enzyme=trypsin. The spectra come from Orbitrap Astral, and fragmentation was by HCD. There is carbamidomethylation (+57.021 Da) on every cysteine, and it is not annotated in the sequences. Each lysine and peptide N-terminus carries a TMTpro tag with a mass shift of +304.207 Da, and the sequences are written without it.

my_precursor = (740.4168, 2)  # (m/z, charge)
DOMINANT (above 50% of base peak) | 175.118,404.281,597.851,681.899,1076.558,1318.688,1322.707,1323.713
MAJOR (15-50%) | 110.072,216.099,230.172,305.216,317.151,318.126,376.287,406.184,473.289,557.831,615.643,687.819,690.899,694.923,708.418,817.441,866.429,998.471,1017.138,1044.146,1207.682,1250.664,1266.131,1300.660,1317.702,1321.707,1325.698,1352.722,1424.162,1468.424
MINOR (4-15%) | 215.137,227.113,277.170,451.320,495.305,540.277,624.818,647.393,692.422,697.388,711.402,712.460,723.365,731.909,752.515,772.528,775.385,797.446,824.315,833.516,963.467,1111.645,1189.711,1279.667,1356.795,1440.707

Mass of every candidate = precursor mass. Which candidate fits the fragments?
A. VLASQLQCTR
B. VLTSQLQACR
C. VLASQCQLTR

B.

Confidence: 0.99
Labelled peaks: 404.28 is b1 | 175.12 is y1 | 1076.56 is y9 | 318.13 is y2-17 | 376.29 is a1 | 406.18 is y3 | 305.22 is cleaved tag | 833.52 is b5 | 775.39 is y6 | 963.47 is y8 | 731.91 is parent-17^2